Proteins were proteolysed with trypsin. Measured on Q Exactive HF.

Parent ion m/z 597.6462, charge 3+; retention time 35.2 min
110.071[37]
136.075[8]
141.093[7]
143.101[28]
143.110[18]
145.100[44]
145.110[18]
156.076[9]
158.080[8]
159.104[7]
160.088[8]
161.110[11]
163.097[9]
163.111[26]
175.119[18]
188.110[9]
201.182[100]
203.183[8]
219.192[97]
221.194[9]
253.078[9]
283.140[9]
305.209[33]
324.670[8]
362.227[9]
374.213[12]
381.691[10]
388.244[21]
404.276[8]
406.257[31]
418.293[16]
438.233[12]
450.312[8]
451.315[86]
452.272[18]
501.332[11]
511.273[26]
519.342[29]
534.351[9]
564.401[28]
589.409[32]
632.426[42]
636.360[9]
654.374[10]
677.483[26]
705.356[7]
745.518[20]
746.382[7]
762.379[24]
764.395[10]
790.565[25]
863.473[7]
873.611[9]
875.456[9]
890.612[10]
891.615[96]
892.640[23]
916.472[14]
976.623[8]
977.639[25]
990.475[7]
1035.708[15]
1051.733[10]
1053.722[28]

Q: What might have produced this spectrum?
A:
#1 [+304.2054]-FTTFDLGGHHQAR | very high, 98%

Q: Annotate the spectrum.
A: [(175.119, "y1"), (374.213, "y3"), (511.273, "y4"), (324.670, "y5++"), (705.356, "y6"), (762.379, "y7"), (381.691, "y7++"), (875.456, "y8"), (438.233, "y8++"), (990.475, "y9"), (654.374, "b3"), (916.472, "b5"), (636.360, "b3-H2O"), (764.395, "b11-H2O++"), (110.071, "imm H")]

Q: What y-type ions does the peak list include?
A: y1, y3, y4, y5, y6, y7, y8 and y9.

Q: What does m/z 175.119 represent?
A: The ion at m/z 175.119 is y1, corresponding to the last residue (R), charge 1+.

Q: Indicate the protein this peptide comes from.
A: small monomeric GTPase (C7M84_005747, A0A3R7QRM9), residues 80 to 92.